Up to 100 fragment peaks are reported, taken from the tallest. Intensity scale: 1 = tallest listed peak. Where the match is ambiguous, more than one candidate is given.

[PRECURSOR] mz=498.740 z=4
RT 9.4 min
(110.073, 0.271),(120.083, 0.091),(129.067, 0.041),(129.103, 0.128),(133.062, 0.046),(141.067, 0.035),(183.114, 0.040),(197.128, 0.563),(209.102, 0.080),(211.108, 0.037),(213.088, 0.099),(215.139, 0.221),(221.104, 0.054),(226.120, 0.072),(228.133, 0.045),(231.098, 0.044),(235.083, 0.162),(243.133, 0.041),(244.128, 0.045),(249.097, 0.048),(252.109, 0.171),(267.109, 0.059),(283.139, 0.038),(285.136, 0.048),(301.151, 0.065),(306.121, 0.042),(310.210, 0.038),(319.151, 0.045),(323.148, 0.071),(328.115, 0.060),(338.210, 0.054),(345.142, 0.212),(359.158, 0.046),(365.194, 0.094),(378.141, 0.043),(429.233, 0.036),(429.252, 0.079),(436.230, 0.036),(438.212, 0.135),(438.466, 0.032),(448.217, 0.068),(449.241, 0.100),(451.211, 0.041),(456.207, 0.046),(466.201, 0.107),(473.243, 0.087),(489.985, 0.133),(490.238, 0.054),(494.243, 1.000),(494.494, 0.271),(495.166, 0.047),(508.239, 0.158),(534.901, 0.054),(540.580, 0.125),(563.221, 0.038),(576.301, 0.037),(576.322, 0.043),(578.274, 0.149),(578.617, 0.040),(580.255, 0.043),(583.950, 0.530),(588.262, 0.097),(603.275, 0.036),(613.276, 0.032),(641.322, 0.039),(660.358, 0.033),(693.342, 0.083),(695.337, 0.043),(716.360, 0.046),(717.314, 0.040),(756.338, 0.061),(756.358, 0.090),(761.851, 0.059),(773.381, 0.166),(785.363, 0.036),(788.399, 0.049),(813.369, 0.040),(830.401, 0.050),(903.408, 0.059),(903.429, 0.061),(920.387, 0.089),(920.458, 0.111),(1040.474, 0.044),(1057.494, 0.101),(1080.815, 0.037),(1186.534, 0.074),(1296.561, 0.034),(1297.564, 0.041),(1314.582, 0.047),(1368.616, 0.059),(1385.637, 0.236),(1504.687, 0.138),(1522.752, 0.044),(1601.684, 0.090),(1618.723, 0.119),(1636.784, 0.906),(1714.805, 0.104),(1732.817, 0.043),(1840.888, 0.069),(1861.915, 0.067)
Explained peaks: [(133.062, "y_1+"), (345.142, "y_3+"), (473.243, "y_4+"), (588.262, "y_5+"), (716.360, "y_6+"), (773.381, "y_7+"), (920.458, "y_8+"), (1057.494, "y_9+"), (1186.534, "y_10+"), (1314.582, "y_11+"), (1385.637, "y_12+"), (693.342, "y_12++"), (1522.752, "y_13+"), (761.851, "y_13++"), (508.239, "y_13+++"), (1636.784, "y_14+"), (583.950, "y_15+++"), (438.212, "y_15++++"), (243.133, "b_2+"), (328.115, "y_3-NH3+"), (456.207, "y_4-NH3+"), (756.358, "y_7-NH3+"), (903.429, "y_8-NH3+"), (1040.474, "y_9-NH3+"), (1296.561, "y_11-H2O+"), (1297.564, "y_11-NH3+"), (1368.616, "y_12-NH3+"), (1504.687, "y_13-H2O+"), (1618.723, "y_14-H2O+"), (1732.817, "y_15-NH3+"), (338.210, "b_3-H2O+"), (660.358, "b_6-H2O+"), (788.399, "b_7-H2O+"), (215.139, "a_2+"), (494.243, "precursor-H2O++++"), (494.494, "precursor-NH3++++"), (209.102, "int HA"), (213.088, "int PD"), (228.133, "int LN"), (244.128, "int KD"), (249.097, "int EH-H2O"), (252.109, "int NH"), (267.109, "int EH"), (285.136, "int HF"), (301.151, "int GKD"), (323.148, "int NHA"), (365.194, "int LNH"), (429.252, "int GKDK"), (436.230, "int LNHA"), (448.217, "int FGKD"), (451.211, "int NHAQ"), (466.201, "int HAQE"), (110.073, "H immonium"), (120.083, "F immonium"), (438.466, "y_15++++ isotope")]
Interpretation: ELLNHAQEHFGKDKPDN
Probability correct: 99%
Not ruled out: none in contention
PTMs: none
Chemical formula: C86H130N26O29
Matched intensity: 69%
Bond coverage: 14 of 16
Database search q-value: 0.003
Species: Bos taurus
Measured neutral mass: 1990.931 Da
Order not shown by the fragments: E1-L2, P15-D16

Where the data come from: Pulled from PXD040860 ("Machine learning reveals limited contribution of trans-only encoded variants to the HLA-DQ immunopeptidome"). Derived from Homo sapiens. Conditions of this sample: run type: fraction series; strain: IHW09060; material: HLA-homozygous B lymphoblastoid cells; medium: RPMI with 15% fetal bovine serum and sodium pyruvate; extract: HLA-DQ-bound peptides (SPVL3 antibody affinity eluate); fraction: RP-HPLC fraction 17. Was there a digestion step? No, the peptides were measured without protease treatment. The measurements were made on TripleTOF 5600.